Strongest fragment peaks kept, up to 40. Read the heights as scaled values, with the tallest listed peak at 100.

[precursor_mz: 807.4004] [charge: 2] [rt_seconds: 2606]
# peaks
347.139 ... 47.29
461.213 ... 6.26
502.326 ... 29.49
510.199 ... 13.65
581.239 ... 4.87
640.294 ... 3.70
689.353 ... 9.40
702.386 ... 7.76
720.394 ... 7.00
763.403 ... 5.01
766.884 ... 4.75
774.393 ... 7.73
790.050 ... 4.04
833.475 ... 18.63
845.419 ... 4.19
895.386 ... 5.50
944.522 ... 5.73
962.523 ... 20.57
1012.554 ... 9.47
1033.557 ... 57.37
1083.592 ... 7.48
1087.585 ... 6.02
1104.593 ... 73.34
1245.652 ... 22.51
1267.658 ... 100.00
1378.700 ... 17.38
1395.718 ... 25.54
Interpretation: M[Oxidation]TNFASKNKAAQMR
Posterior probability: 60%
Competing matches: something unlisted (40%)
Measured neutral mass: 1612.786 Da
Interpreted peaks:
- 1104.593: y10
- 1033.557: y9
- 510.199: b4
- 1087.585: y10-NH3
- 581.239: b5

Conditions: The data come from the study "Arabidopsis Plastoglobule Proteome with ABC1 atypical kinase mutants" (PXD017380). This one is from Arabidopsis thaliana. The sample: strain: Col-0; time: 2.5 weeks growth; medium: soil, 16 hour photoperiod. Protease for the digest: trypsin. The data come from Q Exactive.